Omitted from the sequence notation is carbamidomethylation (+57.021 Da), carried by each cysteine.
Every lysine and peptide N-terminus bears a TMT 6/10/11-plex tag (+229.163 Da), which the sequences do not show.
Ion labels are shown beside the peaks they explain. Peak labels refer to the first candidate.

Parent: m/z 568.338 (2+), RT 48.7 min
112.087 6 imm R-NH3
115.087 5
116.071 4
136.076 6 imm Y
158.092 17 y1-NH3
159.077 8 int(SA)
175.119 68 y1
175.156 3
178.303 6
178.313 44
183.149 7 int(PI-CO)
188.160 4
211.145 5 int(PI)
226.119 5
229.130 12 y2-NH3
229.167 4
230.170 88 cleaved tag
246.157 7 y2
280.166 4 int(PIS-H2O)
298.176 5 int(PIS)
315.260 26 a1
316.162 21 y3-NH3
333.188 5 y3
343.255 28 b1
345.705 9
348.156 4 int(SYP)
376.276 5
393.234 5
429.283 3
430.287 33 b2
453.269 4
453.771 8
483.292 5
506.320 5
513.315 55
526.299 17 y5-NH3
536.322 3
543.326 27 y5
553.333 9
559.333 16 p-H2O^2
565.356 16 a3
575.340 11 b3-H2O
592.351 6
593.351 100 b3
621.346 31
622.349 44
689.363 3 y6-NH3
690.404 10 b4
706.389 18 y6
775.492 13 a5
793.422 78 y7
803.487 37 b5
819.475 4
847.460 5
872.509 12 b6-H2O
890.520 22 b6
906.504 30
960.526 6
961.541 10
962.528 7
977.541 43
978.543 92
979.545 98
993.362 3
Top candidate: ISYPISAR
Confidence: 99%
Molecular formula: C49[13C]4H87N12[15N]O14
From protein: Non-specific lipid-transfer protein 5 (LTP5, Q9XFS7)
Protein's organism: Arabidopsis thaliana
Order taken from the database: none

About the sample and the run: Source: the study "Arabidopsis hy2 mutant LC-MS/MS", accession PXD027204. The sample under study is from Arabidopsis thaliana. Experimental condition: strain: Col-4; material: seedlings; genotype: wild type; medium: half-strength Murashige and Skoog, 1% sucrose, agar; fraction: 5. Protease used: trypsin. Spectra were recorded on Orbitrap Fusion Lumos using HCD fragmentation.